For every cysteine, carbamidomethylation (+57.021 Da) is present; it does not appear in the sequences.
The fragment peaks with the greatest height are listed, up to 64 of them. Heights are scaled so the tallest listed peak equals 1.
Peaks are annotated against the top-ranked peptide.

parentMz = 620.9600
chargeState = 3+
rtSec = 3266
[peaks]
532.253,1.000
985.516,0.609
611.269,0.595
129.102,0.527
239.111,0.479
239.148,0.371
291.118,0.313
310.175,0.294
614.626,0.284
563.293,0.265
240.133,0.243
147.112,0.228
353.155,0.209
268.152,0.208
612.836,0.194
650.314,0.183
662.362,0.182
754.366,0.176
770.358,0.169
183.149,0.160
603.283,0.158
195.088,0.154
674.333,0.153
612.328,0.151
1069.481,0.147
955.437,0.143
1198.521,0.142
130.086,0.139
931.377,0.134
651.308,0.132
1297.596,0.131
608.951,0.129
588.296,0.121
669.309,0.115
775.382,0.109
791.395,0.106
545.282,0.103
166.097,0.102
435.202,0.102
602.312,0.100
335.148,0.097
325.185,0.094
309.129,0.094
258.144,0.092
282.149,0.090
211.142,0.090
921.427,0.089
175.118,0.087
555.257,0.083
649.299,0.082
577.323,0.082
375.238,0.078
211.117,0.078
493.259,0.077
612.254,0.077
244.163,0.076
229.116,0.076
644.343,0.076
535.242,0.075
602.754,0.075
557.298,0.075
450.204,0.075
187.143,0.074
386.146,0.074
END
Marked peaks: 129.102 is y1-H2O, 130.086 is y1-NH3, 147.112 is y1, 183.149 is int PI-CO, 211.117 is a2, 211.142 is int PI, 229.116 is int VE, 239.111 is b2, 258.144 is y2-NH3, 282.149 is b5(2+), 325.185 is int NPI, 335.148 is b3-H2O, 353.155 is b3, 386.146 is int PCQ, 435.202 is y3, 450.204 is b4, 532.253 is y4, 535.242 is y9(2+), 545.282 is b5-H2O, 563.293 is b5, 614.626 is precursor-H2O(3+), 644.343 is b6-H2O, 649.299 is y11(2+), 662.362 is b6, 669.309 is y5, 754.366 is y13(2+), 770.358 is y6, 791.395 is b7, 955.437 is y8, 1069.481 is y9, 1198.521 is y10, 1297.596 is y11
Assignment: HTNPIVENGQTHPCQK with an M+1 precursor, probability 90%
Modifications: only the fixed ones; Formula: C77H122N26O26S; Monoisotopic mass: 1858.8744 Da; Backbone bonds with an ion: 12 of 15; Protein's organism: Homo sapiens; Neutral mass: 1859.858 Da (M+1 peak); Residues whose order the peaks leave open: H1-T2, G9-Q10, C14-Q15

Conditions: Sample origin: Homo sapiens. Fragmentation technique: HCD.